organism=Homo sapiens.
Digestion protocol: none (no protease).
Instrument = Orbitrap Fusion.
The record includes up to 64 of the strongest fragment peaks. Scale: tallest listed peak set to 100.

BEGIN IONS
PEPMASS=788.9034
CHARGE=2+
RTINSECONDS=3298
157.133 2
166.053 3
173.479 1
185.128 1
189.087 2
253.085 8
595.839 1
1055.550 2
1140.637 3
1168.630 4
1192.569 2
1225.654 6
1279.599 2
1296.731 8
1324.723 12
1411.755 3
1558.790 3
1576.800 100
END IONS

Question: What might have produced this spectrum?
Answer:
* AILSPRSESGGLGVSM[Oxidation] | almost certain

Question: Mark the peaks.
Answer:
ion	m/z
a2	157.133
y1	166.053
b2	185.128
y2-64	189.087
y2	253.085
b11	1055.550
a12	1140.637
b12	1168.630
y12	1192.569
b13	1225.654
y13	1279.599
a14	1296.731
b14	1324.723
b15	1411.755
prec	1576.800

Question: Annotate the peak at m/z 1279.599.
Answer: m/z 1279.599 = y13; the last 13 residues (SPRSESGGLGVSM), charge 1+.

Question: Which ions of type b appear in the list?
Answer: b2, b11, b12, b13, b14 and b15.

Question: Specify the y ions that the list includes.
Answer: y1, y2, y12 and y13.